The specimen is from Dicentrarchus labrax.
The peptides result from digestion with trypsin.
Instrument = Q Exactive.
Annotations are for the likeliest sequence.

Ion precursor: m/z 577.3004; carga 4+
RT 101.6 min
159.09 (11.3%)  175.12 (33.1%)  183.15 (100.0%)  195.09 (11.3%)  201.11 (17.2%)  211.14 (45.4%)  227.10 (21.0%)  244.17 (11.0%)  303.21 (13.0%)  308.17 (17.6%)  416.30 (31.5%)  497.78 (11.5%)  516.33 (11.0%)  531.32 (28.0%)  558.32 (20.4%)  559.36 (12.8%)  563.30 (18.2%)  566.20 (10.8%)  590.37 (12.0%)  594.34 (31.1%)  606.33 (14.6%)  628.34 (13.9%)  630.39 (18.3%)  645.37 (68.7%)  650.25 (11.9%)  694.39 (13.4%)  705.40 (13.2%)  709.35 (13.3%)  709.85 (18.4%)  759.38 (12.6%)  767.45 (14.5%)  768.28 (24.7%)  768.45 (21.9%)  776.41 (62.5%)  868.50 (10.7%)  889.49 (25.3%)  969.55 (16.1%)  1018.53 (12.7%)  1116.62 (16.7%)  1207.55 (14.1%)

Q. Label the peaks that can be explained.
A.
ion	m/z
y1 +R	175.12
y2 +K	303.21
y3 +I	416.30
y4 +D	531.32
y5 +N	645.37
y6 +M	776.41
y7 +I	889.49
y8 +E	1018.53
b2 +PI	211.14
b7	768.45
b9^2+ +PE	497.78
b10^2+ +M	563.30
b12^2+ +YE	709.35
y5-NH3	628.34
y6-NH3	759.38
a2	183.15
internal GH	195.09
internal PE	227.10
internal IGH	308.17
internal PEMYE	650.25
b12^2+ isotope	709.85

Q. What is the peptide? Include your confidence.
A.
1. PIIGHLHPEMYEIMNDIKR - 99%

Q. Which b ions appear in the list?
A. b2, b7, b9, b10 and b12.

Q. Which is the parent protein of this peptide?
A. Alanine--glyoxylate aminotransferase (A0A8C4EA06), residues 81 to 99; the same sequence is also encoded elsewhere (other genes: 7).